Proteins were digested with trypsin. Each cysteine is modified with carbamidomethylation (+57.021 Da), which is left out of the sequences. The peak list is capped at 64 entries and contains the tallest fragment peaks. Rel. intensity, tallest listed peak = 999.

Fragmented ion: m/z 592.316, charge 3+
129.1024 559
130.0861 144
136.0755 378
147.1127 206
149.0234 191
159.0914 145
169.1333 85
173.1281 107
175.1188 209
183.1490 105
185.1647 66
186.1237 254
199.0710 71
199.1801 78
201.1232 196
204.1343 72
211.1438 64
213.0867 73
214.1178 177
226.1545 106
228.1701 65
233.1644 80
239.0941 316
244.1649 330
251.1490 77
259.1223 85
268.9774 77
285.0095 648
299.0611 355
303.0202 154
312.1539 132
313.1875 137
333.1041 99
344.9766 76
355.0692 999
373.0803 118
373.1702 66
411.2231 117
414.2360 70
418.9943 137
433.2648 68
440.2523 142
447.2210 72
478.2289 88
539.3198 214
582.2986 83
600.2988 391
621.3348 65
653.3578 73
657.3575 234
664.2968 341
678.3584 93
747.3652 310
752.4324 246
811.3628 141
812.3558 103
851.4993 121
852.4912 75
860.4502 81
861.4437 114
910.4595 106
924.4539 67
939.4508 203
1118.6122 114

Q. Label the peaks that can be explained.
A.
129.1024 y1-H2O
600.2988 y6-CH4SO
664.2968 y6
244.1649 y2
747.3652 y7-CH4SO
186.1237 a2
752.4324 b7
147.1127 y1
214.1178 b2
130.0861 y1-NH3
440.2523 internal VKPD
811.3628 y7
313.1875 b3
312.1539 internal PDV
851.4993 b8
411.2231 internal PDVV
226.1545 y2-H2O
478.2289 y4
860.4502 y8-CH4SO
653.3578 b6
447.2210 internal LFGE
414.2360 y4-CH4SO
924.4539 y8

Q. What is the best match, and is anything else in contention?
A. NVVKPDVVLFGESM(ox)PK
Est. probability: 0.99
Not ruled out: none

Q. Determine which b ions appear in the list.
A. b2, b3, b6, b7 and b8.

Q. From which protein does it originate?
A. NAD-dependent protein deacetylase (Sirt2, T1VXA1), residues 187 to 202; it is shared, with other genes numbering 1.

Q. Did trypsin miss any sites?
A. None.

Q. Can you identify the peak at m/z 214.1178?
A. Ion b2 is the peak at m/z 214.1178: the first 2 residues (NV), charge 1+.